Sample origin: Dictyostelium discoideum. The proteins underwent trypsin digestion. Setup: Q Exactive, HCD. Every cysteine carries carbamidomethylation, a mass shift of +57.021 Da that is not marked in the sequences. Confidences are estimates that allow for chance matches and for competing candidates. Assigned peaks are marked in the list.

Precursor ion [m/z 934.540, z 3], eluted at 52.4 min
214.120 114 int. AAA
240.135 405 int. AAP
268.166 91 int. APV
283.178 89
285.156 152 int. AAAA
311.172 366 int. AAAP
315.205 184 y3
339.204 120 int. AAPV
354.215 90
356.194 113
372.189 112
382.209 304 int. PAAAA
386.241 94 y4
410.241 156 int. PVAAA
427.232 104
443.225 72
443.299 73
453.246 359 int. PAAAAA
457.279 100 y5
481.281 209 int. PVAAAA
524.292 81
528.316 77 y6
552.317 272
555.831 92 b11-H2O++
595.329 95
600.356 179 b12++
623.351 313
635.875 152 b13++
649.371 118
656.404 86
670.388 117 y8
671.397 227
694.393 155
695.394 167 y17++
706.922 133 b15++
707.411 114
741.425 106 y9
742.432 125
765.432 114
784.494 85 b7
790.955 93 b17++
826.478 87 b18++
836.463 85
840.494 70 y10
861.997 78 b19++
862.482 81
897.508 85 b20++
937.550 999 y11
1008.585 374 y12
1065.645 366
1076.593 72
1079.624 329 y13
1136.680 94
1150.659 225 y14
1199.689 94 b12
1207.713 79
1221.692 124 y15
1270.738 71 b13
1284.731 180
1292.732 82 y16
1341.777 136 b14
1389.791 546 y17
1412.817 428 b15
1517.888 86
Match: KKVDSILSVSAAAAAPAAAAAPVAAAAAAPAK
Conf.: 0.99
Formula: C124H213N35O38
Theoretical neutral mass: 2800.5811 Da
Share of listed intensity explained: 69%
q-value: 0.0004
Order taken from the database: K1-L7, S8-A12, P30-K32